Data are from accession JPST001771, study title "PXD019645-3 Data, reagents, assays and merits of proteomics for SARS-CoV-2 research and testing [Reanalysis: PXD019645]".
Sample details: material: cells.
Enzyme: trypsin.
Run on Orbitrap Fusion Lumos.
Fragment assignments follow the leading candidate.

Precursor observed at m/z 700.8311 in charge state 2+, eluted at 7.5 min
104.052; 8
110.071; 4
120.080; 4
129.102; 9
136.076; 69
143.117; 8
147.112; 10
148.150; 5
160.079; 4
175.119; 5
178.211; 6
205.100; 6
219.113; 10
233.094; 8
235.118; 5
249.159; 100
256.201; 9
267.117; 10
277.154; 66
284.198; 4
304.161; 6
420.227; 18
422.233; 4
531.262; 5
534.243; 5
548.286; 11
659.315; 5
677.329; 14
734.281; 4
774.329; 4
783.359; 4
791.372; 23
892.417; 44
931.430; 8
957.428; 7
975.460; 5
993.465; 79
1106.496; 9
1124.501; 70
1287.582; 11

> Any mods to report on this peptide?
Yes; carbamidomethylation on C9.

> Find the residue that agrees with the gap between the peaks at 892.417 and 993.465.
Delta = 101.048; match: threonine (T) (residue mass 101.048).

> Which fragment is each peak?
{"147.112": "y1 +K", "420.227": "y3 +C(+57.02)L", "548.286": "y4 +Q", "677.329": "y5 +E", "791.372": "y6 +N", "892.417": "y7 +T", "993.465": "y8 +T", "1124.501": "y9 +M", "1287.582": "y10 +Y", "277.154": "b2 +LY", "129.102": "y1-H2O", "531.262": "y4-NH3", "659.315": "y5-H2O", "975.460": "y8-H2O", "1106.496": "y9-H2O", "249.159": "a2", "205.100": "MT-CO internal", "233.094": "MT internal", "104.052": "M immonium", "136.076": "Y immonium"}

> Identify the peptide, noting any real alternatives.
LYMTTNEQC(+57.02)LK, confident

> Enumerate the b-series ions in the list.
b2.